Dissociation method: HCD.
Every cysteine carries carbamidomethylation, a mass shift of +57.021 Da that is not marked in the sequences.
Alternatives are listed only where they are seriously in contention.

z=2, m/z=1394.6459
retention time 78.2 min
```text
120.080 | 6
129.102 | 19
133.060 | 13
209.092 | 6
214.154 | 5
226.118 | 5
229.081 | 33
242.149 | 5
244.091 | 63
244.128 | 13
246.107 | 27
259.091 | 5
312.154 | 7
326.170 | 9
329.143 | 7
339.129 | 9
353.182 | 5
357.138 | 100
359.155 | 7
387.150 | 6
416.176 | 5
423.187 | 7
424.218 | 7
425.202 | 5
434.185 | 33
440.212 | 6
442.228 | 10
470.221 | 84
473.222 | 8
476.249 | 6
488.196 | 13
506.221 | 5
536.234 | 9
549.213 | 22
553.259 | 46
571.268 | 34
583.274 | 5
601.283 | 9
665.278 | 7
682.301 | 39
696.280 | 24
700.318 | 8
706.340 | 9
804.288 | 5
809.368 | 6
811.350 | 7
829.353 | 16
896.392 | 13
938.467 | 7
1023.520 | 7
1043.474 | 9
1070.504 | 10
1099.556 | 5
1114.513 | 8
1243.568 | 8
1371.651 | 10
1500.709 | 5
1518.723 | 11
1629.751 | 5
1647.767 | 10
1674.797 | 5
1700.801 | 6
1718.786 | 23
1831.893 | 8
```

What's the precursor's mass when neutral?
M = (m/z − 1.00728) × 2 = 2787.277 Da.

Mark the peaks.
357.138  b3
470.221  b4
244.091  int. DQ
553.259  b5-H2O
682.301  b6-H2O
571.268  b5
434.185  y4
229.081  b2
696.280  y6
1718.786  y15
549.213  y5
829.353  b7
896.392  y8
244.128  int. DK
488.196  int. TEEQ
1518.723  y13
1070.504  b9
1371.651  y12
442.228  a4
1647.767  y14
1043.474  y9
339.129  b3-H2O
1114.513  y10
700.318  b6
473.222  int. LTEE
1831.893  y16
1243.568  y11
811.350  b7-H2O
359.155  int. DKD
329.143  a3
1700.801  y15-H2O
387.150  int. EEQ
120.080  imm. F
809.368  y7
476.249  int. AEFK
214.154  int. QL-CO
506.221  int. FDKD
242.149  int. QL
1674.797  b14
1629.751  y14-H2O
416.176  y4-H2O
259.091  int. EE
1500.709  y13-H2O

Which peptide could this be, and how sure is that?
(ac)-ADQLTEEQIAEFKEAFSLFDKDGD
Est. probability: 0.99
Competing matches: n/a

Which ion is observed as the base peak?
The annotation at m/z 357.138 is b3, which stands for the first 3 residues (ADQ), charge 1+.

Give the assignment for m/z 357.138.
m/z 357.138: b3, the first 3 residues (ADQ), charge 1+.